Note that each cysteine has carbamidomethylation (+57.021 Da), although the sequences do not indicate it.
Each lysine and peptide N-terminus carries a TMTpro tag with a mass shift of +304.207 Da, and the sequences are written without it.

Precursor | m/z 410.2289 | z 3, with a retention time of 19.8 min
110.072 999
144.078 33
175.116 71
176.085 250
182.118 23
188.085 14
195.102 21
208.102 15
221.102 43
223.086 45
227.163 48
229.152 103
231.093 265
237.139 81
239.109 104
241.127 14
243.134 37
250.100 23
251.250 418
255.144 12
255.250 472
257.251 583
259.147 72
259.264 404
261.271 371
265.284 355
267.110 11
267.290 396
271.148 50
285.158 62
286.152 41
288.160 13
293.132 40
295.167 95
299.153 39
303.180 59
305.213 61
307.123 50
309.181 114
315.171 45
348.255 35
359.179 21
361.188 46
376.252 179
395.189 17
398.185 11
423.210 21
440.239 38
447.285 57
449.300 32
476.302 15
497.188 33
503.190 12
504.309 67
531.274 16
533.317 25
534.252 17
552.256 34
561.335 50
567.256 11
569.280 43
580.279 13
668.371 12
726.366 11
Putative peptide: AAGGVEHQR (fairly confident, 95%)
Modifications: only the fixed ones; Share of listed intensity explained: 27%; Bond coverage: 8 of 8; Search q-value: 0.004; Residues the ladder does not order: none
Identified fragments: [(110.07, "imm H"), (376.25, "b1"), (175.12, "y1"), (504.31, "b3"), (285.16, "int AGGV"), (305.21, "cleaved tag"), (303.18, "y2"), (447.29, "b2"), (561.34, "b4"), (569.28, "y4"), (286.15, "y2-NH3"), (440.24, "y3"), (348.26, "a1"), (552.26, "y4-NH3"), (423.21, "y3-NH3")]

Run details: Biological source: Cricetulus griseus. Proteins were proteolysed with trypsin. Instrument for these spectra: timsTOF Pro.